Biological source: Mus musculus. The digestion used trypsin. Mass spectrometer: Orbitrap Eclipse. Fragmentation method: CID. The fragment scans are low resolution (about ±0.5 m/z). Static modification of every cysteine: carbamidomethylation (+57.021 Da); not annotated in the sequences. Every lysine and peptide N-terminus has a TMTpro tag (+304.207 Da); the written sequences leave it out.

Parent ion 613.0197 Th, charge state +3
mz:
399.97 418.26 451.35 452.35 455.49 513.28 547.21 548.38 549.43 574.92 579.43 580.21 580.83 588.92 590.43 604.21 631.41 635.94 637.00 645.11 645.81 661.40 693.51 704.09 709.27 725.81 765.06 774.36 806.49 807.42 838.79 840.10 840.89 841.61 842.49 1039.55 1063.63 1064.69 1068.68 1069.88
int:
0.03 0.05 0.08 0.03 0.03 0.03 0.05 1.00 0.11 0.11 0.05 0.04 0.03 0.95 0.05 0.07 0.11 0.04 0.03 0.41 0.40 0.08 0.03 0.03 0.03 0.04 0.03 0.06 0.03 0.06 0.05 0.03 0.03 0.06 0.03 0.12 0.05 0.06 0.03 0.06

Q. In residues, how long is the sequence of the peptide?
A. 11 residues in total.

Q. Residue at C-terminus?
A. Lysine [K].

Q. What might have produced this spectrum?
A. DTSLNGFHIPK, probability 0.95

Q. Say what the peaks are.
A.
| m/z | ion |
|---|---|
| 451.35 | y1 |
| 548.38 | y2 |
| 661.40 | y3 |
| 418.26 | b5^2 |
| 1039.55 | b7 |
| 588.92 | b8^2 |
| 645.11 | b9^2 |
| 452.35 | y1+i |
| 549.43 | y2+i |

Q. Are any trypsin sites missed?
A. It has none.

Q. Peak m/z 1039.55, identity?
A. Ion b7 is the peak at m/z 1039.55: the first 7 residues (DTSLNGF), charge 1+.